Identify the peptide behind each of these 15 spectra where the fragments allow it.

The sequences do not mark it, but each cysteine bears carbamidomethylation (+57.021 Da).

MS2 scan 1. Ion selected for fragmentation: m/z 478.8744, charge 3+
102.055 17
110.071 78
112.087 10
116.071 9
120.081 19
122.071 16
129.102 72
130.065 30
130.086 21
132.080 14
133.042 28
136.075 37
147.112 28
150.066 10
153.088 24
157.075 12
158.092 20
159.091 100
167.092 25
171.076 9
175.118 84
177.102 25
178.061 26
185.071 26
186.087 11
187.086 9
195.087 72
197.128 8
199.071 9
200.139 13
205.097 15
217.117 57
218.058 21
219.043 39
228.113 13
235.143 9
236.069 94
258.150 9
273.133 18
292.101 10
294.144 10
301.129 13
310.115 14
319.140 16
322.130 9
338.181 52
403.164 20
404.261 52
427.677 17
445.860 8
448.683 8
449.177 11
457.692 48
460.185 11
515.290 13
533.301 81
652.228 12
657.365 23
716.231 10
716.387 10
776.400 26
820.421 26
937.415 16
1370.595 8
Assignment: GHDM[+15.9949]SDGWETKR - 99%
Identified fragments:
mz,ion
175.118,y1
404.261,y3
533.301,y4
776.400,y6
195.087,b2
310.115,b3
716.231,b7
158.092,y1-NH3
515.290,y4-H2O
258.150,y4-H2O^2
292.101,b3-H2O
652.228,b7-CH4SO
167.092,a2
102.055,imm E
110.071,imm H
112.087,imm R-NH3
159.091,imm W

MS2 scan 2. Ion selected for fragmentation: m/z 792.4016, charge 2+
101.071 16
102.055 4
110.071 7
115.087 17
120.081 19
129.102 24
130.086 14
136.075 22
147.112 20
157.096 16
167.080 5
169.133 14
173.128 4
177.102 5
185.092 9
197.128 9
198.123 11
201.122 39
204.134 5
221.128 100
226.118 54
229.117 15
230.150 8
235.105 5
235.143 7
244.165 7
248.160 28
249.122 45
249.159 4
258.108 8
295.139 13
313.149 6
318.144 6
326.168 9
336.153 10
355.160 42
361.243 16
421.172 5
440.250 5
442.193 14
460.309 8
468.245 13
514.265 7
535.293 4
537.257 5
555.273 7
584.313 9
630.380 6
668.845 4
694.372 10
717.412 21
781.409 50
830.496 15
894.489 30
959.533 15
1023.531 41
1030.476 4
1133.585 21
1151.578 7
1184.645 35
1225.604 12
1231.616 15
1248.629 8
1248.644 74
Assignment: unassigned

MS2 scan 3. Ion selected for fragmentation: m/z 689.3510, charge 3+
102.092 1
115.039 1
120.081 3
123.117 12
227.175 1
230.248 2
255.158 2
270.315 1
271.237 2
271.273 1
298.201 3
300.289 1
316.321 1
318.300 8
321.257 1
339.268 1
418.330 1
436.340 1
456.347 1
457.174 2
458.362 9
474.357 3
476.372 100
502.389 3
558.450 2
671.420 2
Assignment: no reliable match

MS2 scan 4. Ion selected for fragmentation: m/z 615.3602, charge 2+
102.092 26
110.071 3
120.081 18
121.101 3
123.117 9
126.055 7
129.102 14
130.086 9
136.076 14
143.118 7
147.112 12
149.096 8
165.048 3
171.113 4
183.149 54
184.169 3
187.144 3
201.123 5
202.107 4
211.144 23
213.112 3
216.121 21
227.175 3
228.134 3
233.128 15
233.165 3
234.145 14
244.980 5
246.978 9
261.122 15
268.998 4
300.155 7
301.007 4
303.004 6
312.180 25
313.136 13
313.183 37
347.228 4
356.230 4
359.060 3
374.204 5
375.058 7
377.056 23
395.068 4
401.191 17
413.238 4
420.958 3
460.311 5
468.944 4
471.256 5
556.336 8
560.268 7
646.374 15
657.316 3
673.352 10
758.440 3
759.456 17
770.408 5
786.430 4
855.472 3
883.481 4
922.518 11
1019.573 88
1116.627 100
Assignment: LKNDILEGSLK - 50%
Identified fragments:
mz,ion
147.112,y1
347.228,y3
646.374,y6
759.456,y7
1116.627,y10
356.230,b3
471.256,b4
883.481,b8
129.102,y1-H2O
130.086,y1-NH3
300.155,internal LEG
413.238,internal ILEG

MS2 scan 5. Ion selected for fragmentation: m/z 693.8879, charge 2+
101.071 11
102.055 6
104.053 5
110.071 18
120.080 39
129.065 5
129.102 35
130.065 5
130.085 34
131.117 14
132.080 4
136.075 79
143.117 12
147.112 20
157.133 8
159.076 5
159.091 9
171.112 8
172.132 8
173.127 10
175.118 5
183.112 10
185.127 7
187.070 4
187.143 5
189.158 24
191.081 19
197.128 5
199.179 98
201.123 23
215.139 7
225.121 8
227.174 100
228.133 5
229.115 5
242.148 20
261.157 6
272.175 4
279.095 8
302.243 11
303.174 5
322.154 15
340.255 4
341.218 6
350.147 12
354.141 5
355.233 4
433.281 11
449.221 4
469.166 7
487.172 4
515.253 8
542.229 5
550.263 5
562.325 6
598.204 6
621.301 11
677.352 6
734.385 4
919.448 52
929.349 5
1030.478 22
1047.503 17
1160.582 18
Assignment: no confident match

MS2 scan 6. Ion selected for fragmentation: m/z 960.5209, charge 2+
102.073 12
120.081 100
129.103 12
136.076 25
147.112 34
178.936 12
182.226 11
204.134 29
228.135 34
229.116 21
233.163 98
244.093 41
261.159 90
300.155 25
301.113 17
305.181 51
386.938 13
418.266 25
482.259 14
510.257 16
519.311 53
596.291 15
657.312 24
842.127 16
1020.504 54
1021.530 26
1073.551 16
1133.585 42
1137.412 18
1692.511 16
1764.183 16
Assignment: no peptide assigned

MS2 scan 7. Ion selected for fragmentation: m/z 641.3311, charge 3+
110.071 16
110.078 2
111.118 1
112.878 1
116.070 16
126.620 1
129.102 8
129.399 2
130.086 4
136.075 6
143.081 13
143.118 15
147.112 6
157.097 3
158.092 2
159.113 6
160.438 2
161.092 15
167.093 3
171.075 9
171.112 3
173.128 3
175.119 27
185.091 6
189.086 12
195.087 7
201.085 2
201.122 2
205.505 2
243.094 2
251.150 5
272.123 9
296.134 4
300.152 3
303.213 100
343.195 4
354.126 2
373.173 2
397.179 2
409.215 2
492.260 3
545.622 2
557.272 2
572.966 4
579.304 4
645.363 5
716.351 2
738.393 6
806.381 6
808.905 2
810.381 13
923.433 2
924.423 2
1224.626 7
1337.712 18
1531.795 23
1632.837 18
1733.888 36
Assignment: unassigned

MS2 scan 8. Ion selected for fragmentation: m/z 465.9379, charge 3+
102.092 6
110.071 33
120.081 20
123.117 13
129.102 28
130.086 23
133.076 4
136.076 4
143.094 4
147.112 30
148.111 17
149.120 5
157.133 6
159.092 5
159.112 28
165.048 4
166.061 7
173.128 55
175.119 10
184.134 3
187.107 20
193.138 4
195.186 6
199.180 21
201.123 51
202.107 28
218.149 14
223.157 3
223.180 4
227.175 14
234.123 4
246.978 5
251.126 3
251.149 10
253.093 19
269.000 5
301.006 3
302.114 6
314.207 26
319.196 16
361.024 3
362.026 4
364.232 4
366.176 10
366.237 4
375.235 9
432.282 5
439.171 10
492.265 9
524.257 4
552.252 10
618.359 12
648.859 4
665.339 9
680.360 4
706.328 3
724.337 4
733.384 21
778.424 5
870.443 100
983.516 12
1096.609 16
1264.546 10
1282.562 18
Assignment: unassigned

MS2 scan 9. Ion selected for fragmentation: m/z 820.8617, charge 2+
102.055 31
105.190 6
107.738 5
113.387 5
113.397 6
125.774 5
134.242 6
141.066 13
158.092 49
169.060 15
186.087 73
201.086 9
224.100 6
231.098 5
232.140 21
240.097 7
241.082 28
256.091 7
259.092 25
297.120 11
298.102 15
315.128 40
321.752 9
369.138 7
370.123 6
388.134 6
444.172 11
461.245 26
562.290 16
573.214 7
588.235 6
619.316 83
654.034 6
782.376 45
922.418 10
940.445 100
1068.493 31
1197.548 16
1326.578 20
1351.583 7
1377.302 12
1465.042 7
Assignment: unassigned

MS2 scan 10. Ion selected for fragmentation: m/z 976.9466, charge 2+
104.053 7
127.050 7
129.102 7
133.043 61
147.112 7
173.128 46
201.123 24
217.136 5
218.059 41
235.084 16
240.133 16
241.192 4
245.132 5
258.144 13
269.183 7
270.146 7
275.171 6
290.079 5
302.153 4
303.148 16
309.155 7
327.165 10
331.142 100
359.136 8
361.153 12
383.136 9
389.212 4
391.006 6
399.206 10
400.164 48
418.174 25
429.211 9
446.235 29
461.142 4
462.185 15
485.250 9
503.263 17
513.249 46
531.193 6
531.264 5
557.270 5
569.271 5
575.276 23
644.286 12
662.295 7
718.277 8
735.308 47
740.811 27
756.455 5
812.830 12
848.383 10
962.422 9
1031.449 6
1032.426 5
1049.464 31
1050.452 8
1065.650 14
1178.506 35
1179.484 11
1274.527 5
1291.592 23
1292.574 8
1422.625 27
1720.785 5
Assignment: none found

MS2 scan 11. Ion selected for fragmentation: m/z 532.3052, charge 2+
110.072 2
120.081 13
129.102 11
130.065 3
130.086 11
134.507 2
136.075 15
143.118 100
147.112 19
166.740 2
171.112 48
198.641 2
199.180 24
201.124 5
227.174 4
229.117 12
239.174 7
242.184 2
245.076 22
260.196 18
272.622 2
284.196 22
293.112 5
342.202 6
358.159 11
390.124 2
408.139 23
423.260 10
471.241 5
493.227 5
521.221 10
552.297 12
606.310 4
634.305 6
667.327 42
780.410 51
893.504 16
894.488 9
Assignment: unassigned

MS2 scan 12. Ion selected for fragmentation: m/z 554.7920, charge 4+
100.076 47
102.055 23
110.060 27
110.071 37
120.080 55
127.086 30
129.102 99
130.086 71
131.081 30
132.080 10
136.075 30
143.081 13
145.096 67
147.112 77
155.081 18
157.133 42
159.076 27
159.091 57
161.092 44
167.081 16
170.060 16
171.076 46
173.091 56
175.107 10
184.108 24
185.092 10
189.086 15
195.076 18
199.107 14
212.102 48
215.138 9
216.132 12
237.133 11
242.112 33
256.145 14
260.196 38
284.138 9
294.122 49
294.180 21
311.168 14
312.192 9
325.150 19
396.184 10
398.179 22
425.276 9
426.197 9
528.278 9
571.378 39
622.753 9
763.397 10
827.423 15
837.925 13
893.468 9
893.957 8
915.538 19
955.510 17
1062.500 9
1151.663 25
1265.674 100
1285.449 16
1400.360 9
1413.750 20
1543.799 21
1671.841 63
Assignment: no reliable match

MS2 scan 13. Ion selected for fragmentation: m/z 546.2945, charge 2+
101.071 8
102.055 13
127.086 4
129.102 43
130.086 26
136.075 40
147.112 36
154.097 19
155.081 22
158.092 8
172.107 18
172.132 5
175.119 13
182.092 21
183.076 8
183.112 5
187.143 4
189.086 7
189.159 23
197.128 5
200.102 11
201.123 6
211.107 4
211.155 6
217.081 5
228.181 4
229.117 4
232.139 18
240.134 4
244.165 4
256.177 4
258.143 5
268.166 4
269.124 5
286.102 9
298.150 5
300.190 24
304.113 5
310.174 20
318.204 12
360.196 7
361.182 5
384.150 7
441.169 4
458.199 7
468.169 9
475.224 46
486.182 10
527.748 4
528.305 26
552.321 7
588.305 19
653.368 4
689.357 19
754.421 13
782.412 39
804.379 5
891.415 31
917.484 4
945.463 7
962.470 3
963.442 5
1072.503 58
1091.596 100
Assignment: RVPAQTEYK - 80%
Identified fragments:
mz,ion
147.112,y1
310.174,y2
256.177,b2
552.321,b5
653.368,b6
782.412,b7
945.463,b8
129.102,y1-H2O
130.086,y1-NH3
361.182,y6-H2O^2
228.181,a2
754.421,a7
917.484,a8
268.166,internal VPA
101.071,imm Q
102.055,imm E
136.075,imm Y

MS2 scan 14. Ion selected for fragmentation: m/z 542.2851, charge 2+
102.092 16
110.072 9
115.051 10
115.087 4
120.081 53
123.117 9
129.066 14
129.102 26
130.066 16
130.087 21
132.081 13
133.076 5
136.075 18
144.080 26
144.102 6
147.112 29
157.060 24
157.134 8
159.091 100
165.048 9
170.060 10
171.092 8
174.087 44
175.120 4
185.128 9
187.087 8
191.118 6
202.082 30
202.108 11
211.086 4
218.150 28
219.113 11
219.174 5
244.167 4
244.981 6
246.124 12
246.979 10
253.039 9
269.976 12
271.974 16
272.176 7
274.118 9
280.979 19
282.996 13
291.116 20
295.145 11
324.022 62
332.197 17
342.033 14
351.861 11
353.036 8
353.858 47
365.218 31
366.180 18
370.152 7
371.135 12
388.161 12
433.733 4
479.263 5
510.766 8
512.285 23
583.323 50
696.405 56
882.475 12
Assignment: no reliable match

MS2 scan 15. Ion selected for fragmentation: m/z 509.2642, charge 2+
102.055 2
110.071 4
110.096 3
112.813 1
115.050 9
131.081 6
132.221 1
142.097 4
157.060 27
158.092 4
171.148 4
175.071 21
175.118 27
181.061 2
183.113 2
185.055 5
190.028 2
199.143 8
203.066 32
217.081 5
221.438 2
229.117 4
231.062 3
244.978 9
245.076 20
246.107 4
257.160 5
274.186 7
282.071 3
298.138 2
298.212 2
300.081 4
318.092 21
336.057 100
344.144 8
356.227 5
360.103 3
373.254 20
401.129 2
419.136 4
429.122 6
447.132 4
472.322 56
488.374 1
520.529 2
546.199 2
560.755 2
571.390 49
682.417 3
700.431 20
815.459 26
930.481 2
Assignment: SDDAKPKEK - 30%
Identified fragments:
mz,ion
700.431,y6
815.459,y7
930.481,y8
203.066,b2
318.092,b3
682.417,y6-H2O
185.055,b2-H2O
300.081,b3-H2O
175.071,a2
102.055,imm E

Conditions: Source species: Saccharomycopsis capsularis. Cleavage enzyme: trypsin. Instrument for these spectra: Q Exactive. Fragments with a clear isotope pattern were recalculated as singly charged ions.